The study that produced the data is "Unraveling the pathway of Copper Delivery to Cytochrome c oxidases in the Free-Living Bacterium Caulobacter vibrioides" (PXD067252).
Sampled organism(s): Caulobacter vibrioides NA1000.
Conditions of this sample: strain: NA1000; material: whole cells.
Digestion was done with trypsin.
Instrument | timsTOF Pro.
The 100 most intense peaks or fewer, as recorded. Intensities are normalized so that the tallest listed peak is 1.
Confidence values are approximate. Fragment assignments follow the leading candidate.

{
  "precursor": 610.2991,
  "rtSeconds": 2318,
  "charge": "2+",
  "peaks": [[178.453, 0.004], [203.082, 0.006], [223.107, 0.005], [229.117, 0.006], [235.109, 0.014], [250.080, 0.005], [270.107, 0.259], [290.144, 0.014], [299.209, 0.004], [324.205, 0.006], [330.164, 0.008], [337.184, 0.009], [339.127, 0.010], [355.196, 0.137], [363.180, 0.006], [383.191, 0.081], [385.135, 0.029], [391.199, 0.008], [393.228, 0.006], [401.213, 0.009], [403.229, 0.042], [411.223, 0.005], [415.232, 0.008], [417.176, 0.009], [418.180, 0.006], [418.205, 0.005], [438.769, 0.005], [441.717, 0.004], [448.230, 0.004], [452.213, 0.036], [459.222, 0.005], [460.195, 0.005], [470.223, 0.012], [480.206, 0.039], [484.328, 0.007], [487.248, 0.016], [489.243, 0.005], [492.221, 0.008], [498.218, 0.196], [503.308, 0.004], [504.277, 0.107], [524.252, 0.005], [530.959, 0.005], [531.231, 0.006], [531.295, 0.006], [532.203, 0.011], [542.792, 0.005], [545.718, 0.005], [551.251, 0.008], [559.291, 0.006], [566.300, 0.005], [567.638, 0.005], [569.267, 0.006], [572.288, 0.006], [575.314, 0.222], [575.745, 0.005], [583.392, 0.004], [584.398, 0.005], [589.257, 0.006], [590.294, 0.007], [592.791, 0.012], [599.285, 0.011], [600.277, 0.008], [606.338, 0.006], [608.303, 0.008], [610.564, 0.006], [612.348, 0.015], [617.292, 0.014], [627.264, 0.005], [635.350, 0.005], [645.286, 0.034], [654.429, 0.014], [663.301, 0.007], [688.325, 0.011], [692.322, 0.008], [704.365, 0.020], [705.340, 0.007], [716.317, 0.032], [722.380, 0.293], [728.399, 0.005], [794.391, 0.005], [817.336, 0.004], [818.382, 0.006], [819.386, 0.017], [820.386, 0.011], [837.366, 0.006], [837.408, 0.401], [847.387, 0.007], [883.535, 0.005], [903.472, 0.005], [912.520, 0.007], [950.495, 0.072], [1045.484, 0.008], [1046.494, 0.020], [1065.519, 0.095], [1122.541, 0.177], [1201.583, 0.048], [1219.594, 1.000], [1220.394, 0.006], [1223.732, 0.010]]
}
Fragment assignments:
y_2 +DR: 290.14
y_3 +L: 403.23
y_4 +T: 504.28
y_5 +A: 575.31
y_6 +F: 722.38
y_7 +D: 837.41
y_8 +I: 950.50
y_9 +D: 1065.52
y_10 +G: 1122.54
b_3 +PGD: 270.11
b_4 +I: 383.19
b_5 +D: 498.22
b_6 +F: 645.29
b_7 +A: 716.32
b_10 +TLD: 1045.48
y_4-NH3: 487.25
y_6-H2O: 704.37
b_5-H2O: 480.21
a_4: 355.20
a_5: 470.22
a_6: 617.29
a_7: 688.33
parent: 1219.59
int(DI): 229.12
int(TLD): 330.16
Possible sequences:
1. PGDIDFATLDR: 99%
Formula: C53H82N14O19 | Theoretical neutral mass: 1218.5881 Da | Error: -3.6 ppm